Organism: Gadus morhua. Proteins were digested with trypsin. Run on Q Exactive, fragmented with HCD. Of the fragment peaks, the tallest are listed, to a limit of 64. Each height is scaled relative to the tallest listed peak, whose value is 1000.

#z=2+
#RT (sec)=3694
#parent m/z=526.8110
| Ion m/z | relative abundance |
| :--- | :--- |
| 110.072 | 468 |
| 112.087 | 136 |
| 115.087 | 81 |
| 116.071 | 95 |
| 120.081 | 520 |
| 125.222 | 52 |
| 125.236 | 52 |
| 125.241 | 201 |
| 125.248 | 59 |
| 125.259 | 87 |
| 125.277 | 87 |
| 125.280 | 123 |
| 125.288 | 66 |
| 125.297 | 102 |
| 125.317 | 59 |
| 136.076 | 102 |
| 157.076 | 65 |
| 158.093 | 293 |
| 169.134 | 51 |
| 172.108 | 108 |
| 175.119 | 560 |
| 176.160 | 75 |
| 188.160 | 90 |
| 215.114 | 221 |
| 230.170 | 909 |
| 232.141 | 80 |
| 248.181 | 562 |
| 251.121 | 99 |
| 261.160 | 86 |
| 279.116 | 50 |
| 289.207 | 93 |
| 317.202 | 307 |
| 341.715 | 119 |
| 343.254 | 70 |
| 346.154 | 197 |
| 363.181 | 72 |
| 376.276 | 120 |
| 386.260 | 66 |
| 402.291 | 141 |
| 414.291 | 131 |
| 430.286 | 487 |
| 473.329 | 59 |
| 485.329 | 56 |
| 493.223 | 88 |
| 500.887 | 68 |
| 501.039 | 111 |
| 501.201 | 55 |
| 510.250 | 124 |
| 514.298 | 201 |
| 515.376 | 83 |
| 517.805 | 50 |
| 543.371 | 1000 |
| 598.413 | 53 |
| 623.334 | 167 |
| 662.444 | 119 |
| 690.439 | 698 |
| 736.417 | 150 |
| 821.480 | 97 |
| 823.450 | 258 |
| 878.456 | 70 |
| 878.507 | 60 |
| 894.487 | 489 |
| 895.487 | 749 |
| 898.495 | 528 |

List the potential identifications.
(+229.16)-SILFMGR
P(correct): 99%

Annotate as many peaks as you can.
  112.087 immonium R-NH3
  120.081 immonium F
  158.093 y1-NH3
  175.119 y1
  215.114 y2-NH3
  230.170 tag ion
  232.141 y2
  251.121 internal FM-CO
  261.160 internal LF
  279.116 internal FM
  289.207 a1
  317.202 b1
  346.154 y3-NH3
  363.181 y3
  402.291 a2
  430.286 b2
  493.223 y4-NH3
  510.250 y4
  515.376 a3
  517.805 precursor-H2O++
  543.371 b3
  623.334 y5
  662.444 a4
  690.439 b4
  736.417 y6
  821.480 b5
  878.507 b6

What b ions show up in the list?
b1, b2, b3, b4, b5 and b6.

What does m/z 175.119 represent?
The peak at m/z 175.119 belongs to y1, i.e. the last residue (R), charge 1+.